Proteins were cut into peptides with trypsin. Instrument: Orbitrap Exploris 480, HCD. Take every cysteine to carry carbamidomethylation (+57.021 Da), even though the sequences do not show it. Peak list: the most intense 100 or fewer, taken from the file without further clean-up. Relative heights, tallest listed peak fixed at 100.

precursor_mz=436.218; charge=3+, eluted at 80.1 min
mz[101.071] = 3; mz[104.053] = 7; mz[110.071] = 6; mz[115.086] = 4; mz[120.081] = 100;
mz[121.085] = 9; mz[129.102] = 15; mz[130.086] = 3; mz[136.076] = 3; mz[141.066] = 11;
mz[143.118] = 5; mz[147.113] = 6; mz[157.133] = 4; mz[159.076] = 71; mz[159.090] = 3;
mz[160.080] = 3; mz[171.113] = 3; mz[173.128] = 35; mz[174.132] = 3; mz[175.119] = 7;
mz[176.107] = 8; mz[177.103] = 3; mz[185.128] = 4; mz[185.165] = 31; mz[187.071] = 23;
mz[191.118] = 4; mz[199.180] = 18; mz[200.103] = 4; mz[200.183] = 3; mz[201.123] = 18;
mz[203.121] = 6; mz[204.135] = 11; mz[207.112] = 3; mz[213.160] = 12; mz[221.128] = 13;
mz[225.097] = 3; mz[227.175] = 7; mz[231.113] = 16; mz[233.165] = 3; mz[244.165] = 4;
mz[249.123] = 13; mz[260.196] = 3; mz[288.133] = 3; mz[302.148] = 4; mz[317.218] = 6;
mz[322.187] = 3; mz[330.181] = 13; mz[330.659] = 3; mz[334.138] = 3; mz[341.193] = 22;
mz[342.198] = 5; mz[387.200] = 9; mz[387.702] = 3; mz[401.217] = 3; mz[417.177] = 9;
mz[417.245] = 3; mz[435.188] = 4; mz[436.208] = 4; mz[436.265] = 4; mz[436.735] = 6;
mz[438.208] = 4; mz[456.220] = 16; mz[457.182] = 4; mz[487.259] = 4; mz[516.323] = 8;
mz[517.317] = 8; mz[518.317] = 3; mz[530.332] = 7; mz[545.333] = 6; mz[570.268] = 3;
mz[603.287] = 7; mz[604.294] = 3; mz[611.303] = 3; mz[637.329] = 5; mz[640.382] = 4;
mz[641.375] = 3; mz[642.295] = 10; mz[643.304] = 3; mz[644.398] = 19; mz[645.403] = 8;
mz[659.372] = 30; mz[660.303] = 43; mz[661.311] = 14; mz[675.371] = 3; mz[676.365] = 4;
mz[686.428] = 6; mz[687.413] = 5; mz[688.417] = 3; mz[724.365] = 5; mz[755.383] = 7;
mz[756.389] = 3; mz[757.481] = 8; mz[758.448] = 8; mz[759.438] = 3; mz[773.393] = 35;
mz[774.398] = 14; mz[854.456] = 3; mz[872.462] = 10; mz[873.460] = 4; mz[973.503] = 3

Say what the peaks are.
147.113 y1 +K, 204.135 y2 +G, 341.193 y3 +H, 456.220 y4 +D, 603.287 y5 +F, 302.148 y5^2+, 660.303 y6 +G, 330.659 y6^2+, 773.393 y7 +L, 387.200 y7^2+, 872.462 y8 +V, 973.503 y9 +T, 487.259 y9^2+, 187.071 b2 +DA, 334.138 b3 +F, 129.102 y1-H2O, 130.086 y1-NH3, 438.208 y4-H2O, 642.295 y6-H2O, 755.383 y7-H2O, 854.456 y8-H2O, 417.177 b4-H2O, 159.076 a2, 143.118 LG-CO internal, 171.113 LG internal, 173.128 TV-CO internal, 185.165 VL-CO internal, 201.123 TV internal, 213.160 VL internal, 221.128 FT-CO internal, 231.113 FT-H2O internal, 249.123 FT internal, 457.182 GFDH internal, 110.071 imm. H, 120.081 imm. F, 121.085 imm. F 13C, 160.080 a2 13C, 174.132 TV-CO internal 13C, 342.198 y3 13C, 387.702 y7^2+ 13C, 604.294 y5 13C, 661.311 y6 13C, 756.389 y7-H2O 13C, 774.398 y7 13C, 873.460 y8 13C

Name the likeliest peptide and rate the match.
DAFTVLGFDHGK (confidence 0.99)

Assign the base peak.
m/z: 120.081 | Ion: imm. F | Description: the immonium ion of phenylalanine

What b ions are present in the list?
b2 and b3.